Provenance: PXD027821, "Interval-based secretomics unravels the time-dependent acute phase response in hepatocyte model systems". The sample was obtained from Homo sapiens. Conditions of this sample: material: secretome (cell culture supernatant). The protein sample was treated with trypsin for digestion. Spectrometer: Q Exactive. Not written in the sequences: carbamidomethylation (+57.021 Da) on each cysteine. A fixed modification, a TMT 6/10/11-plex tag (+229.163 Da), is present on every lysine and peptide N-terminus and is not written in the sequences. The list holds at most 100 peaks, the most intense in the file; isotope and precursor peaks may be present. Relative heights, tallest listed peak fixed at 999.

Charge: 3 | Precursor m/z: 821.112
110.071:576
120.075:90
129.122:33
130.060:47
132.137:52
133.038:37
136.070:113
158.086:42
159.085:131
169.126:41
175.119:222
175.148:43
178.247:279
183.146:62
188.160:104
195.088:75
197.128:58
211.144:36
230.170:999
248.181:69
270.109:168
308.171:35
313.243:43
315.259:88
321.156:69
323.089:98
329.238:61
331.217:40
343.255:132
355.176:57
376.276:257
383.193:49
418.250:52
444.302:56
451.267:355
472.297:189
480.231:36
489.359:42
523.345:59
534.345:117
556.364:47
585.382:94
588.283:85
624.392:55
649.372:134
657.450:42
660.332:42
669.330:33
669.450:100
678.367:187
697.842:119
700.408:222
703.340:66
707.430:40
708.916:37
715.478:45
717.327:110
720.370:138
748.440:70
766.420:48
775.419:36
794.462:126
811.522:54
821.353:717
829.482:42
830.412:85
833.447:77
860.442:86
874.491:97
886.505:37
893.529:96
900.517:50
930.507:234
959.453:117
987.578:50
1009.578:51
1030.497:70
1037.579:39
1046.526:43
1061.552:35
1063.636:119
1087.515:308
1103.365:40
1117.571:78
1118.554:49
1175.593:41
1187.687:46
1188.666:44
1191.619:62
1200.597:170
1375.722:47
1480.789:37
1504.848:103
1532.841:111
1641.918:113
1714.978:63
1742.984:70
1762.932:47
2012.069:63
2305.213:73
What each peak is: 230.170: cleaved tag; 451.267: y(3); 930.507: y(8); 175.119: y(1); 700.408: b(4); 472.297: b(2); 270.109: internal PGD; 720.370: y(6); 343.255: b(1); 585.382: b(3); 315.259: a(1); 860.442: b(5); 833.447: y(7); 321.156: y(2)-NH3; 703.340: y(6)-NH3; 444.302: a(2); 383.193: internal IPGD; 766.420: b(9)^2; 1046.526: b(6)
Proposed peptides:
  LELDCWAGKPIPGDLYR (0.99)
Modified residues: only the fixed ones
Formula: C107[13C]8H179N25[15N]2O30S
Bond coverage: 11 of 16
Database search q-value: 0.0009
Protein: Set1/Ash2 histone methyltransferase complex subunit ASH2 (ASH2L, Q9UBL3)
Order not shown by the fragments: A7-K9, P12-D14, L15-Y16